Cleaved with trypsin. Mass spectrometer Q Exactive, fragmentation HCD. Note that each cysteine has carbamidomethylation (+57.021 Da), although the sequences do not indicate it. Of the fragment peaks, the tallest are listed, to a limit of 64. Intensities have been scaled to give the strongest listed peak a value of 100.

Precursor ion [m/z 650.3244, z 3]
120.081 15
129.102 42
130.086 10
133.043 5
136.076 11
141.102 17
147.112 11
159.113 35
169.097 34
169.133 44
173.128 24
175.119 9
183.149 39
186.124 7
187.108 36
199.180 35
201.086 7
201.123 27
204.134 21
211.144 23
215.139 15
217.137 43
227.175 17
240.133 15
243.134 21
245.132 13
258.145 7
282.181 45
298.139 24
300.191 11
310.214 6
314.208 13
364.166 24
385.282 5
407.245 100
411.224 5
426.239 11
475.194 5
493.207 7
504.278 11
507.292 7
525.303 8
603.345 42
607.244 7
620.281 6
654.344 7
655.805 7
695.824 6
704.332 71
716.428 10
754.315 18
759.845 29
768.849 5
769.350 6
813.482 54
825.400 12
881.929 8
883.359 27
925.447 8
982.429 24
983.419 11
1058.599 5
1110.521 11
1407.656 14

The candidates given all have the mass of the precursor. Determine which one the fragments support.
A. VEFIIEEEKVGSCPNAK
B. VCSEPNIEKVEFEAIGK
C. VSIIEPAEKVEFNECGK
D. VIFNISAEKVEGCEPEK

C, sequence VSIIEPAEKVEFNECGK. Count the b and y ions that match: 2 for A, 4 for B, 19 for C and 3 for D.

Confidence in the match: confident
Identified fragments: Imm-F = 120.08, y1-H2O = 129.10, y1-NH3 = 130.09, Imm-C(cam) = 133.04, y1 = 147.11, a2 = 159.11, b2-H2O = 169.10, internal-SI-CO = 173.13, y2-H2O = 186.12, b2 = 187.11, internal-II-CO = 199.18, internal-AE = 201.09, internal-SI = 201.12, y2 = 204.13, internal-IE-CO = 215.14, internal-II = 227.18, internal-EK-H2O = 240.13, internal-IE = 243.13, internal-EK = 258.15, b3-H2O = 282.18, internal-EPA = 298.14, b3 = 300.19, internal-SII = 314.21, y3 = 364.17, internal-IEPA = 411.22, y4-H2O = 475.19, y4 = 493.21, internal-KVEF = 504.28, b10-NH3++ = 525.30, y5 = 607.24, y10++ = 620.28, internal-PAEKVE = 654.34, y11++ = 655.81, y12-NH3++ = 695.82, y12++ = 704.33, y6 = 754.32, y13-H2O++ = 759.85, y13++ = 768.85, y13++ iso1 = 769.35, y14++ = 825.40, y15++ = 881.93, y7 = 883.36, y16++ = 925.45, y8 = 982.43, y9 = 1110.52, y12 = 1407.66